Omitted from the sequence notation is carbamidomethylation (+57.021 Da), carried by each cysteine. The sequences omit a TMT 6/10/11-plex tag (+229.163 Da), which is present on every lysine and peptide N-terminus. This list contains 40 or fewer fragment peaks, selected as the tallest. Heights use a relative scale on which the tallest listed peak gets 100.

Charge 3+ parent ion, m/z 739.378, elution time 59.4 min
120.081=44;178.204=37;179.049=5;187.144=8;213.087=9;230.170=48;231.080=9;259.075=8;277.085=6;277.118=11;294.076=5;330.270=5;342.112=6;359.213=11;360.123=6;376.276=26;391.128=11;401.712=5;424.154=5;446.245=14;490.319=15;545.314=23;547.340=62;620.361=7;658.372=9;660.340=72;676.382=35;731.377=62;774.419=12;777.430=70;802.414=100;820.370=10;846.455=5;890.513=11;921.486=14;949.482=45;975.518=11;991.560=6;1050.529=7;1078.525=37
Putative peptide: ESVN[+0.9840]AAFEM[+15.9949]TLTEGNK
Match confidence: 99%
Modifications: deamidation on N4 and oxidation on M9
Chemical formula: C89[13C]8H156N20[15N]2O34S
Intensity explained: 84%
Bond coverage: 15 of 15
Organism: Mus musculus
Measured neutral mass: 2215.112 Da
Matched peaks: y1 +K (376.28), y2 +N (490.32), y3 +G (547.34), y4 +E (676.38), y5 +T (777.43), y6 +L (890.51), y7 +T (991.56), b1 +E (359.21), b2 +S (446.25), b3 +V (545.31), b4 +N[+0.9840] (660.34), b5 +A (731.38), b6 +A (802.41), b7 +F (949.48), b8 +E (1078.53), y4-H2O (658.37), a6 (774.42), a7 (921.49), a8 (1050.53), internal-EM[+15.9949]-H2O (259.08), internal-EM[+15.9949] (277.09), internal-FE (277.12), internal-FEM[+15.9949] (424.15), immonium F (120.08), whole tag (230.17)

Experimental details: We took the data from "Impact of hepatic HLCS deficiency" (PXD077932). Source species: Mus musculus. Conditions of this sample: run type: fraction series; material: liver; genotype: Hlcs floxed; time: 24 h fasted; tmt mix: eGFP-injected control and iCre-injected Hlcs liver knockout; fraction: 19. The peptides result from digestion with trypsin. The fragmentation method was HCD, and the measurements were made on Orbitrap Fusion Lumos.